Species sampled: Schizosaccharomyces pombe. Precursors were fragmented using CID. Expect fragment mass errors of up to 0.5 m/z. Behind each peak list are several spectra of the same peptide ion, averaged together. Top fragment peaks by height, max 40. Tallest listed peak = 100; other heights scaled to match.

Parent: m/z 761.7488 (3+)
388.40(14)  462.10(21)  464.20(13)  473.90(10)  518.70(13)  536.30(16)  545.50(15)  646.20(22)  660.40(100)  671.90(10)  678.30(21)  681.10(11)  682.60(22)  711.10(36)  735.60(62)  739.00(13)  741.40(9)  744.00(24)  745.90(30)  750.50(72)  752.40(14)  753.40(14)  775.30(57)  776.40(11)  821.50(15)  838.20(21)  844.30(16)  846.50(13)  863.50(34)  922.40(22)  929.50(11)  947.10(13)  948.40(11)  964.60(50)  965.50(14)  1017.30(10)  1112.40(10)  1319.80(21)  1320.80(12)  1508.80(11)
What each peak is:
388.40 y7^2
464.20 b5-NH3
473.90 b10-H2O^2
518.70 y9^2
536.30 y4
660.40 y11^2
678.30 y6
711.10 y12^2
745.90 b14-H2O^2
750.50 b8
775.30 y7
776.40 y7 M+1
846.50 b9-NH3
863.50 b9
922.40 y8
948.40 b18^2
964.60 b10
965.50 b10 M+1
1319.80 y11
1320.80 y11 M+1
1508.80 b14
Likeliest peptide: QPVGVVGIITPWNFPAAM(ox)ITR, strong
PTMs: oxidation on M18; Elemental formula: C106H167N27O27S; Calculated monoisotopic mass: 2282.2245 Da; Matched intensity: 64%; Cleavages seen: 9 of 20; Protein match: Succinate-semialdehyde dehydrogenase [NADP(+)] 1 (ssd1, Q9US47); Taxon: Schizosaccharomyces pombe; Residues the ladder does not order: Q1-I8, P11-W12, I19-R21